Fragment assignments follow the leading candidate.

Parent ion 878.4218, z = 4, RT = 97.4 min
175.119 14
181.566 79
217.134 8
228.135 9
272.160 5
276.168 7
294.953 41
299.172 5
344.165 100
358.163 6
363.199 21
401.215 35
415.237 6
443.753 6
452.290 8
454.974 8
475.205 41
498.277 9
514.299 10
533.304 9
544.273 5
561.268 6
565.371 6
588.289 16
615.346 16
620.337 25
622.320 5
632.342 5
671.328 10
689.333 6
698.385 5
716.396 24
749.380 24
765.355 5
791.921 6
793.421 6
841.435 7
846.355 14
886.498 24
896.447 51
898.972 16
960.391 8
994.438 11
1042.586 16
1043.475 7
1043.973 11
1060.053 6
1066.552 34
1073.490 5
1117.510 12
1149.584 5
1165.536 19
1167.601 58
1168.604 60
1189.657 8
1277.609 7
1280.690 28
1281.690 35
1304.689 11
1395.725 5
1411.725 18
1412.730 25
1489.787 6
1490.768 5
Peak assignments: y3 = 401.215 | y7 = 886.498 | y6 = 716.396 | y9 = 1042.586 | y5 = 615.346 | b7 = 846.355 | y1 = 175.119 | y11 = 1304.689 | y4 = 514.299 | b8 = 960.391 | y10 = 1189.657 | b3 = 358.163 | y13-NH3^2 = 793.421 | y7^2 = 443.753 | y5-H2O^2 = 299.172 | b9 = 1073.490 | y6-H2O = 698.385
Candidate: IEDDPFENLEDTDDIFQK[Acetyl]DFGVK[Acetyl]TTLPER (40%)
Observed mass: 3509.658 Da

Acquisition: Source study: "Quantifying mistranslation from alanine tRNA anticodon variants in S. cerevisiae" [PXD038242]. Sample organism: Saccharomyces cerevisiae. Experimental condition: material: cells; medium: medium lacking leucine and uracil. The digest was prepared with trypsin. Fragmentation was carried out by HCD, with Orbitrap Eclipse as the instrument.